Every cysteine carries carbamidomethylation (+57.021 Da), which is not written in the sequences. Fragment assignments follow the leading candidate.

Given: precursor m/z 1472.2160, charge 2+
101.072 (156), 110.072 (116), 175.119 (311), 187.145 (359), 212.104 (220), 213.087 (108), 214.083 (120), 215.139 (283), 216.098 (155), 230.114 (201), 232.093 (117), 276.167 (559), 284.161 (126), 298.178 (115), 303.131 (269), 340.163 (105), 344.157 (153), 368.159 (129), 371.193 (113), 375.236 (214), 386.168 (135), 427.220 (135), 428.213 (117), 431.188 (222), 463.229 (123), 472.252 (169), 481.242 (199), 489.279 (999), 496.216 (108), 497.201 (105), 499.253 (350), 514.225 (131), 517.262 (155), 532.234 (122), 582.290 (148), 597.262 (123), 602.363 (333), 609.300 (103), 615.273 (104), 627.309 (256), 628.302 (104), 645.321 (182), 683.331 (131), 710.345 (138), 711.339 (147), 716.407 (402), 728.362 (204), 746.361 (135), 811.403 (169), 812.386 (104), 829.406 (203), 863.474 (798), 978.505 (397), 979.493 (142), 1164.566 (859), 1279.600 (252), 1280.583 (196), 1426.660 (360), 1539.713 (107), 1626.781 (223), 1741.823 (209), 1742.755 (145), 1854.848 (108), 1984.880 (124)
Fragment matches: 175.119 (y1 +R) | 276.167 (y2 +T) | 375.236 (y3 +V) | 489.279 (y4 +N) | 602.363 (y5 +I) | 716.407 (y6 +N) | 863.474 (y7 +F) | 978.505 (y8 +D) | 1164.566 (y10 +GE) | 1279.600 (y11 +D) | 1426.660 (y12 +F) | 1626.781 (y14 +SL) | 215.139 (b2 +TL) | 517.262 (b6) | 645.321 (b7 +Q) | 472.252 (y4-NH3) | 284.161 (b3-H2O) | 371.193 (b4-H2O) | 428.213 (b5-H2O) | 499.253 (b6-H2O) | 627.309 (b7-H2O) | 728.362 (b8-H2O) | 829.406 (b9-H2O) | 187.145 (a2) | 212.104 (internal-QT-H2O) | 214.083 (internal-SSG-H2O) | 216.098 (internal-SGA) | 230.114 (internal-QT) | 232.093 (internal-SSG) | 303.131 (internal-SSGA) | 344.157 (internal-SGAQ) | 101.072 (imm(Q))
Peptide: TLSSGAQTTIEIDSLFDGEDFNINVTR
Estimated probability: 0.99
Modifications: none
Formula: C126H199N33O48
Calculated monoisotopic mass: 2942.4145 Da
Intensity explained: 69%
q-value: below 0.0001
Species: Neurospora crassa

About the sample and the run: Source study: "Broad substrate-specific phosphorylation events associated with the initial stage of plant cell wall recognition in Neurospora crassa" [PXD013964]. Derived from Neurospora crassa. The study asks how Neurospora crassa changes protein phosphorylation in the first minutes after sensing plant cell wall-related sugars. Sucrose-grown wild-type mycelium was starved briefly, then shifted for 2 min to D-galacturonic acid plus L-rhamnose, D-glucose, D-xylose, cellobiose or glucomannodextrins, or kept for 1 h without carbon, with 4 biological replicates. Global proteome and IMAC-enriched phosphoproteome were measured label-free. Experimental condition: strain: FGSC 2489; genotype: wild type; medium: Vogel's salts, pre-grown on 2% sucrose; treatment: D-galacturonic acid + L-rhamnose; dose: 1 mM each; time: 2 minute. The digestion used trypsin. The mass spectrometer used for acquisition was Q Exactive.